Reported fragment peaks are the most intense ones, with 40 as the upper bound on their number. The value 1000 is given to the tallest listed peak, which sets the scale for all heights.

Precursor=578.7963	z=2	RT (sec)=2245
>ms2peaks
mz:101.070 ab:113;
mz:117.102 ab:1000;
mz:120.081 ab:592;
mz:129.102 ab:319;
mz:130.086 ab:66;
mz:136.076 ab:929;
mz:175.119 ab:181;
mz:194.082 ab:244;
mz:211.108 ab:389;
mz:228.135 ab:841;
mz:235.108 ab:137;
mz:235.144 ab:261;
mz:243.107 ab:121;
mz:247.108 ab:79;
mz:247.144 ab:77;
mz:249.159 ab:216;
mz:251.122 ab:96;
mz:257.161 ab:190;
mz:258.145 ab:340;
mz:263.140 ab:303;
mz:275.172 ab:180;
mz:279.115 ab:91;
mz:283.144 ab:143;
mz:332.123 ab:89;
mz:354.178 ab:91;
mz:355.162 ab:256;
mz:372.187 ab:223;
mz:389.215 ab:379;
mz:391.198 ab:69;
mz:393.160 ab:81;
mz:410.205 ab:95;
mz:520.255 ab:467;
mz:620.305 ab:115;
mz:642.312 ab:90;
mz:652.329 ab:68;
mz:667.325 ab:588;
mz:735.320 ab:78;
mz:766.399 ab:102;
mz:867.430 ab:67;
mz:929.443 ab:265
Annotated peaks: 101.070 (Q immonium) | 120.081 (F immonium) | 129.102 (y1-H2O) | 130.086 (y1-NH3) | 136.076 (Y immonium) | 211.108 (b2-NH3) | 228.135 (b2) | 235.144 (int. YV-CO) | 243.107 (int. NQ) | 247.144 (int. VF) | 251.122 (int. FM-CO) | 257.161 (y2-H2O) | 258.145 (y2-NH3) | 263.140 (int. YV) | 275.172 (y2) | 279.115 (int. FM) | 372.187 (y3-NH3) | 389.215 (y3) | 391.198 (b3) | 393.160 (int. FMN) | 410.205 (int. YVF) | 520.255 (y4) | 620.305 (b5-NH3) | 667.325 (y5) | 766.399 (y6)
Likeliest peptide: VQYVFMNQK (confident, 99%)
Mods: none
Matched intensity: 70%
Bond coverage: 6 of 8
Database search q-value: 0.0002
Protein match: Solute-binding family 5 protein (TPE_0986, S5ZLM5)
Residues: 294-302
Measured neutral mass: 1155.578 Da
Residues whose order the peaks leave open: V1-Q2, Q8-K9

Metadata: Sample details: organism: Treponema pedis; material: cell pellet. Enzyme used for proteolysis: trypsin. Spectra were acquired on Q Exactive.